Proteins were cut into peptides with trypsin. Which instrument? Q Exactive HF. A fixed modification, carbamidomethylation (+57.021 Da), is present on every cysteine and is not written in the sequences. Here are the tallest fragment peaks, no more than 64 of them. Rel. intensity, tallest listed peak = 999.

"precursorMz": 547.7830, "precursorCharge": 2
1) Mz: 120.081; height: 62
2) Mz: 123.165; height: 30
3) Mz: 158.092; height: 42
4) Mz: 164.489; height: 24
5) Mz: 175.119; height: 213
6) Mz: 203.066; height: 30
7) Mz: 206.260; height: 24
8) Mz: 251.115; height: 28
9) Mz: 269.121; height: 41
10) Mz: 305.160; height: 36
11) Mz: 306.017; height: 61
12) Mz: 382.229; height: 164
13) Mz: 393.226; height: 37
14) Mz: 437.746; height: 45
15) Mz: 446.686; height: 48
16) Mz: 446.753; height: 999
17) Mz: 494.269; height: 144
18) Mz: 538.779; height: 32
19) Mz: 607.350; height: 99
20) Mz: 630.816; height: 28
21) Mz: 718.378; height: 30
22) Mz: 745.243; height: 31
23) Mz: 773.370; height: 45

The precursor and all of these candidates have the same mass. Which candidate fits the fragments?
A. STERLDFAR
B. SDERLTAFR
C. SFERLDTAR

The answer is B, SDERLTAFR. Matching b and y ions: 2 for A, 8 for B and 1 for C.

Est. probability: 99%
Peak labels: imm. F (120.081) | y1-NH3+ (158.092) | y1+ (175.119) | b2+ (203.066) | y2-NH3+ (305.160) | y6++ (382.229) | y3+ (393.226) | y7-H2O++ (437.746) | y7++ (446.753) | y4+ (494.269) | precursor-H2O++ (538.779) | y5+ (607.350) | b7+ (773.370)